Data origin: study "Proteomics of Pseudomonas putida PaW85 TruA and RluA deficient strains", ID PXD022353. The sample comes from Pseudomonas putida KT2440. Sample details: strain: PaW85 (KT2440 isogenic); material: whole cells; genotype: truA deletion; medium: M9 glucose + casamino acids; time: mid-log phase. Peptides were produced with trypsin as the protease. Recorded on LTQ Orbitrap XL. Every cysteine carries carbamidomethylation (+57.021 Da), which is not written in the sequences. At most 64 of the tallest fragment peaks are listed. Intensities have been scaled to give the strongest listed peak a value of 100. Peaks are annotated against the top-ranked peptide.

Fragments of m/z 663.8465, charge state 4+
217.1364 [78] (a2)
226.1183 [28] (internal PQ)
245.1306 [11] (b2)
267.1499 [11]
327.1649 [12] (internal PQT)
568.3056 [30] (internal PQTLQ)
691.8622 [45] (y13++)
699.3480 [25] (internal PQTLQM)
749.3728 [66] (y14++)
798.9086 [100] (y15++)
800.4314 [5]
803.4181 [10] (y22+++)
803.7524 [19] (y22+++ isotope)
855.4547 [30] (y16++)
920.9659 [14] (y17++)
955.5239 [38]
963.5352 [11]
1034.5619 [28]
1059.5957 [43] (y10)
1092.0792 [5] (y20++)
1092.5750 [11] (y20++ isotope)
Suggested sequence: MLPQTLQMIVDGEHPKGDVFAVAR
Match probability: 0.90
Theoretical neutral mass: 2651.3564 Da | Mass error: +0.2 ppm | Explained intensity: 85% | Backbone bonds with an ion: 8 of 23 | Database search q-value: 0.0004 | Protein's organism: Pseudomonas putida | Precursor neutral mass: 2651.357 Da | Residues whose order the peaks leave open: M1-L2, P3-Q4, T5-Q7, G12-H14, P15-R24